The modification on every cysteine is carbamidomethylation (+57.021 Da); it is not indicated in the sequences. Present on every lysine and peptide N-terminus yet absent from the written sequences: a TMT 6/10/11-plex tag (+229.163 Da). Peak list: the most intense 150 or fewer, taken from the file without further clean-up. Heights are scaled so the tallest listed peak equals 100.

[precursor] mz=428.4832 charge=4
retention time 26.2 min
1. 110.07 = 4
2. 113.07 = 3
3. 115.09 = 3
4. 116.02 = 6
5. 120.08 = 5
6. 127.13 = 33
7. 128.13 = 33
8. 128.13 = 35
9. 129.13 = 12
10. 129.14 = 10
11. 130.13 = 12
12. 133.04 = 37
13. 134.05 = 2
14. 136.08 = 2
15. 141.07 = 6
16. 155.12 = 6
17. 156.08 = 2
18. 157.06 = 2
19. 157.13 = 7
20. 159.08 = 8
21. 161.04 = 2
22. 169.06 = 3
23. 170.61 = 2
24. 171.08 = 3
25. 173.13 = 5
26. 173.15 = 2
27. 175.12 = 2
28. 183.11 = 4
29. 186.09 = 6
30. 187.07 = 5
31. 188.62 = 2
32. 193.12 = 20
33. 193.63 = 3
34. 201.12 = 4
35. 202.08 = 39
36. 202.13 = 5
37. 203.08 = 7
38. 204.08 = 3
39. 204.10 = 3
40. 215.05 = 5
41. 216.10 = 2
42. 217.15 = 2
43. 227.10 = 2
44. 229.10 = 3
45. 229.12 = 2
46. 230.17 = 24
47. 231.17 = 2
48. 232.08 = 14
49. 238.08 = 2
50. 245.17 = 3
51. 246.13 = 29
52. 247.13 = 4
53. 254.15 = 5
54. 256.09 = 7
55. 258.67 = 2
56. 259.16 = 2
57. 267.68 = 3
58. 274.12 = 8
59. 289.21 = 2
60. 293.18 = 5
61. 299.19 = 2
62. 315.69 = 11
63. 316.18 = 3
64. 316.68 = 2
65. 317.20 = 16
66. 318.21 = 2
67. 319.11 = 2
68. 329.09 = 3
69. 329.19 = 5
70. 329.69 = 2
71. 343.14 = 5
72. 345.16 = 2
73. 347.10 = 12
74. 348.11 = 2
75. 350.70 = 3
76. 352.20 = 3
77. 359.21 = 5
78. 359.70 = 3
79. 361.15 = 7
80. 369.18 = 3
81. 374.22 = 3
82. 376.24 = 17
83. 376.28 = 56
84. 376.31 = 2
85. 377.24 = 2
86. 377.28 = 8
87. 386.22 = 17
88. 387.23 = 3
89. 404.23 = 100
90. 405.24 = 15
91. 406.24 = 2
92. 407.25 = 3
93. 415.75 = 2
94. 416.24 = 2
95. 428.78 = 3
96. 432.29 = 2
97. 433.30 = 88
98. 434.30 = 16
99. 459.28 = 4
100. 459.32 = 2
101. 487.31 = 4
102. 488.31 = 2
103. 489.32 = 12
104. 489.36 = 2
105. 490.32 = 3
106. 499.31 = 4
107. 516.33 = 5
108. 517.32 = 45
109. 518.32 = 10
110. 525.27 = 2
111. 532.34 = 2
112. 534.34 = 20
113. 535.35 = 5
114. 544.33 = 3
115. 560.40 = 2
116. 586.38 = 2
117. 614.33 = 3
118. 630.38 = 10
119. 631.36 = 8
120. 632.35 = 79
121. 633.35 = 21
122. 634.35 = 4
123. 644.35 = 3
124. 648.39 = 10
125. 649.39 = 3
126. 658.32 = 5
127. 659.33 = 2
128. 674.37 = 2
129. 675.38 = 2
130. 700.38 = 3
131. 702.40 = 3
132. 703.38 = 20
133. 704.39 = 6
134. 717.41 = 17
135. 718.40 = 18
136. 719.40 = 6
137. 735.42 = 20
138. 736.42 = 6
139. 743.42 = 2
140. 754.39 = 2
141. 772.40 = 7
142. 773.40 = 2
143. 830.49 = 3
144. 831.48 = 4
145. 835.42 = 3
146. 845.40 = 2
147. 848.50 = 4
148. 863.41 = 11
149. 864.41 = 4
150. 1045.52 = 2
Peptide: SSLDACLSNTGK (secure, 99%)
Chemical formula: C65[13C]8H125N17[15N]2O25S
Precursor mass error: +0.8 ppm
Neutral mass: 1709.904 Da
Peak identities: 127.13 (reporter) | 128.13 (reporter) | 128.13 (reporter) | 129.13 (reporter) | 129.14 (reporter) | 130.13 (reporter) | 133.04 (immonium C(cam)) | 134.05 (immonium C(cam) isotope) | 141.07 (int TG-H2O) | 159.08 (int TG) | 173.13 (int SL-CO) | 183.11 (int SL-H2O) | 187.07 (int DA) | 201.12 (int SL) | 204.08 (int AC-CO) | 216.10 (int NT) | 217.15 (y2 2+) | 229.12 (int LD) | 230.17 (intact tag) | 231.17 (intact tag isotope) | 232.08 (int AC) | 246.13 (int CL-CO) | 247.13 (int CL-CO isotope) | 258.67 (y3-H2O 2+) | 259.16 (y3-NH3 2+) | 267.68 (y3 2+) | 274.12 (int CL) | 289.21 (a1) | 315.69 (y4-H2O 2+) | 316.18 (y4-NH3 2+) | 317.20 (b1) | 318.21 (b1 isotope) | 343.14 (int CLS-H2O) | 345.16 (int ACL) | 347.10 (int DAC) | 348.11 (int DAC isotope) | 359.21 (y5-H2O 2+) | 361.15 (int CLS) | 376.24 (a2) | 376.28 (y1) | 377.24 (a2 isotope) | 377.28 (y1 isotope) | 386.22 (b2-H2O) | 387.23 (b2-H2O isotope) | 404.23 (b2) | 405.24 (b2 isotope) | 406.24 (b2 2nd isotope) | 415.75 (y6-H2O 2+) | 416.24 (y6-NH3 2+) | 433.30 (y2) | 434.30 (y2 isotope) | 489.32 (a3) | 490.32 (a3 isotope) | 499.31 (b3-H2O) | 516.33 (y3-H2O) | 517.32 (b3) | 518.32 (b3 isotope) | 534.34 (y3) | 535.35 (y3 isotope) | 614.33 (b4-H2O) | 630.38 (y4-H2O) | 631.36 (y4-NH3) | 632.35 (b4) | 633.35 (b4 isotope) | 634.35 (b4 2nd isotope) | 648.39 (y4) | 649.39 (y4 isotope) | 675.38 (a5) | 703.38 (b5) | 704.39 (b5 isotope) | 717.41 (y5-H2O) | 718.40 (y5-NH3) | 719.40 (y5-NH3 isotope) | 735.42 (y5) | 736.42 (y5 isotope) | 830.49 (y6-H2O) | 831.48 (y6-NH3) | 835.42 (a6) | 845.40 (b6-H2O) | 848.50 (y6) | 863.41 (b6) | 864.41 (b6 isotope) | 1045.52 (b8-H2O)

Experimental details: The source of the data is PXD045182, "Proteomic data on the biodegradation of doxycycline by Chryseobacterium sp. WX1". The analysed material came from Chryseobacterium sp. P567. Sample details: strain: WX1; material: cells; time: 24 h; medium: doxycycline degradation medium. Proteins were digested with trypsin. MS2 spectra: HCD, acquired on Orbitrap Exploris 480.